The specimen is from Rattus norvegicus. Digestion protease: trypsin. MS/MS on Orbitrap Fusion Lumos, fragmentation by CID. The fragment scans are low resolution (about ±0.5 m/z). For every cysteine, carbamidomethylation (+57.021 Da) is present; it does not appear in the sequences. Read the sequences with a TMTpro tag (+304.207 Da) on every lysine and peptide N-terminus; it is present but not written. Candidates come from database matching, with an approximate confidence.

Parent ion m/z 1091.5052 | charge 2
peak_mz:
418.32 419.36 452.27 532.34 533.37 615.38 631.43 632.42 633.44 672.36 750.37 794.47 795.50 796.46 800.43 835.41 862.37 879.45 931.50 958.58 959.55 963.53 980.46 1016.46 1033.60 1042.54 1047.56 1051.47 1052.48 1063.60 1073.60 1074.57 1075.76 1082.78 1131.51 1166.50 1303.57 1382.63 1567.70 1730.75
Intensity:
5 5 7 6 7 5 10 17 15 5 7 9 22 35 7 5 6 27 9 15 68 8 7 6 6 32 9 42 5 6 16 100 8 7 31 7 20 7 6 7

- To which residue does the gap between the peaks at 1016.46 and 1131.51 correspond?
  Taking the difference yields 115.05, in agreement with aspartate (D), residue mass 115.03.

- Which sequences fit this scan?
  FYGQSEDGDEFNNSIR
How sure: 99%
Not ruled out: n/a

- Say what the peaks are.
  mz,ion
452.27,b1+
615.38,b2+
672.36,b3+
750.37,y6+
800.43,b4+
862.37,y7-NH3+
879.45,y7+
1016.46,b6+
1033.60,y9-H2O+
1051.47,y9+
1052.48,y9+ isotope
1131.51,b7+
1166.50,y10+
1303.57,b9+
1382.63,y12+
1567.70,y14+
1730.75,y15+

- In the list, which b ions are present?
  b1, b2, b3, b4, b6, b7 and b9.

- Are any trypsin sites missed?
  No, none.